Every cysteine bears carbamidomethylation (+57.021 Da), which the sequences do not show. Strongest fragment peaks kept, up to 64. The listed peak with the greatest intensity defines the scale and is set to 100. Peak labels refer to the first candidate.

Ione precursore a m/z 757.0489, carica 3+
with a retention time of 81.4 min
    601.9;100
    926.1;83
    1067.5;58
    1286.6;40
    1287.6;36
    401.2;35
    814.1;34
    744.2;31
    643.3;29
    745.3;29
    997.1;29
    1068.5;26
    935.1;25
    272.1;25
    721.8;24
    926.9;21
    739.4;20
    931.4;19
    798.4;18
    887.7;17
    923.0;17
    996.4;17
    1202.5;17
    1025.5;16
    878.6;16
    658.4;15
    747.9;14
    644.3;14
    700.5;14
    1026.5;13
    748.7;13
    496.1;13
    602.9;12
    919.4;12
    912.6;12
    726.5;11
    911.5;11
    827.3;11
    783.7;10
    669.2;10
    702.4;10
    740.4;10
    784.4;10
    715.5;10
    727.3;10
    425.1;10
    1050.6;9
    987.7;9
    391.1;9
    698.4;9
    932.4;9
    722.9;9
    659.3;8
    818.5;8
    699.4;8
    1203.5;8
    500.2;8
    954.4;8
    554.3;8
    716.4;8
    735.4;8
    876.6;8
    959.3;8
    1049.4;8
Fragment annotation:
- y2 +PR, 272.1
- y3 +E, 401.2
- y4 +V, 500.2
- y7 +CGT, 818.5
- y8 +T, 919.4
- y11 +PSV, 1202.5
- y11²⁺, 601.9
- y15²⁺, 814.1
- y16²⁺ +F, 887.7
- y17²⁺ +A, 923.0
- y18²⁺ +F, 996.4
- b3 +NYF, 425.1
- b4 +A, 496.1
- b5 +F, 643.3
- b6 +T, 744.2
- b8 +PL, 954.4
- b9 +L, 1067.5
- b13²⁺, 726.5
- b17²⁺, 935.1
- y18-H2O²⁺, 987.7
- b9-H2O, 1049.4
- b16-H2O²⁺, 876.6
- b17-H2O²⁺, 926.1
- y6 or y12²⁺, 658.4
- b5 iso1, 644.3
- b9 iso1, 1068.5
- y11 iso1, 1203.5
Putative peptide: NYFAFTPLLPSVTCGTVEPR
Conf.: 99%
Elemental formula: C104H157N25O30S
Mass error: -0.0 ppm
Intensity explained: 55%
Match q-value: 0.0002
Observed mass: 2268.125 Da
Order not fixed by the main ion series: N1-Y2, P7-L8, P10-V12, C14-T16, P19-R20

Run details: For digestion, trypsin was used. Frag. method: CID. Fragment masses are of low resolution, good to about 0.5 m/z.